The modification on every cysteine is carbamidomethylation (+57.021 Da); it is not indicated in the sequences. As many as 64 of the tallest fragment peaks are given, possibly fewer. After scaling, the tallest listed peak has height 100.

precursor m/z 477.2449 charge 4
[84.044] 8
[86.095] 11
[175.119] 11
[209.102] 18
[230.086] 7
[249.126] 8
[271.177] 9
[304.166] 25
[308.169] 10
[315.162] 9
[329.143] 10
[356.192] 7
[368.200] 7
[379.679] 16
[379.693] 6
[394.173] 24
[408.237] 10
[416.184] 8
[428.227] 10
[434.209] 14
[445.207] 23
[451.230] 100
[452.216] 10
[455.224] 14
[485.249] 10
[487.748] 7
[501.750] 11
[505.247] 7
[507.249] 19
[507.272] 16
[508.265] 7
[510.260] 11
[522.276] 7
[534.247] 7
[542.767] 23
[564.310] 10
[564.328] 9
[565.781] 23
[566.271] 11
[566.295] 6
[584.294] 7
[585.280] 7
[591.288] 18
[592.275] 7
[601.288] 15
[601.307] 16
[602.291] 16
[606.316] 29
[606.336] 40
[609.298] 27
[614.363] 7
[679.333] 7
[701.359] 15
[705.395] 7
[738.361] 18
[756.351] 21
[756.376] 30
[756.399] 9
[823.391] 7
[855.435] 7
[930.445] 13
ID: AHVSPHEMLQAVVLCSK
ID confidence: 0.99
Close rivals: none in contention
Calculated mass: 1904.9601 Da; Precursor mass error: -5.0 ppm; Share of listed intensity explained: 26%; Cleavages seen: 11 of 16; Protein: Ubiquitin carboxyl-terminal hydrolase 39 (USP39, Q53GS9); Species: Homo sapiens
Peak assignments:
[84.044] 8 "Imm-E-H2O"
[86.095] 11 "Imm-L/I"
[175.119] 11 "none"
[209.102] 18 "b2"
[230.086] 7 "none"
[249.126] 8 "none"
[271.177] 9 "none"
[304.166] 25 "none"
[308.169] 10 "b3"
[315.162] 9 "b6^2"
[329.143] 10 "none"
[356.192] 7 "none"
[368.200] 7 "none"
[379.679] 16 "b7^2"
[379.693] 6 "none"
[394.173] 24 "y3"
[408.237] 10 "none"
[416.184] 8 "none"
[428.227] 10 "none"
[434.209] 14 "none"
[445.207] 23 "b8^2"
[451.230] 100 "none"
[452.216] 10 "none"
[455.224] 14 "none"
[485.249] 10 "none"
[487.748] 7 "none"
[501.750] 11 "b9^2"
[505.247] 7 "none"
[507.249] 19 "none"
[507.272] 16 "none"
[508.265] 7 "none"
[510.260] 11 "none"
[522.276] 7 "none"
[534.247] 7 "none"
[542.767] 23 "none"
[564.310] 10 "none"
[564.328] 9 "none"
[565.781] 23 "b10^2"
[566.271] 11 "none"
[566.295] 6 "y10-NH3^2"
[584.294] 7 "none"
[585.280] 7 "none"
[591.288] 18 "none"
[592.275] 7 "none"
[601.288] 15 "b11^2"
[601.307] 16 "none"
[602.291] 16 "none"
[606.316] 29 "none"
[606.336] 40 "y5"
[609.298] 27 "none"
[614.363] 7 "none"
[679.333] 7 "none"
[701.359] 15 "none"
[705.395] 7 "y6"
[738.361] 18 "none"
[756.351] 21 "none"
[756.376] 30 "none"
[756.399] 9 "y13^2"
[823.391] 7 "none"
[855.435] 7 "none"
[930.445] 13 "none"

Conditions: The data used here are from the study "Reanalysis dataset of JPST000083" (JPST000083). Organism: Homo sapiens. The digesting enzyme was trypsin. Run on TripleTOF 5600.